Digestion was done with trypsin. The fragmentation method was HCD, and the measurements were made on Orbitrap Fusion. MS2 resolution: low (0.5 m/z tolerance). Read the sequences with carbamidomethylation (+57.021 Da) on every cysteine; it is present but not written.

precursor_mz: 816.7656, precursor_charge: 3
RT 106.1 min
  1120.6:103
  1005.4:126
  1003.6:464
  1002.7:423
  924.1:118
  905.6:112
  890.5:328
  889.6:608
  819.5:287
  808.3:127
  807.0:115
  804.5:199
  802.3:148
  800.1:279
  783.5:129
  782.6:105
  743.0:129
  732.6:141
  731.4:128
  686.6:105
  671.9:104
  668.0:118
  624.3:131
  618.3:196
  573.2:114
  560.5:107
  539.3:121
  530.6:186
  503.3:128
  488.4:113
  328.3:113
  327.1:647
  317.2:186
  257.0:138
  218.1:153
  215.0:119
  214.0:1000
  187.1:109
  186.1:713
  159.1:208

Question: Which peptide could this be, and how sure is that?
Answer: NVIYTGQEATQQILASLDWVAK
Chance of being right: 98%

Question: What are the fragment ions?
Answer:
159.1: W immonium
186.1: a(2)
214.0: b(2)
218.1: y(2)
317.2: y(3)
327.1: b(3)
503.3: y(4)
539.3: b(10)^2
573.2: b(5)-18
618.3: y(5)
686.6: y(12)^2
731.4: y(6)
807.0: b(15)-18^2
889.6: y(8)
890.5: y(8)+i
1002.7: y(9)

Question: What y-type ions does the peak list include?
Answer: y2, y3, y4, y5, y6, y8, y9 and y12.

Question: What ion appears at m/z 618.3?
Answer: For m/z 618.3, the assignment is y(5): the last 5 residues (DWVAK), charge 1+.

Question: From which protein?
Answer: Urea ABC transporter substrate-binding protein (urtA, A0AAX3WAG2), residues 162 to 183; it is shared, with other genes numbering 1.

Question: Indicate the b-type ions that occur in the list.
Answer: b2, b3 and b10.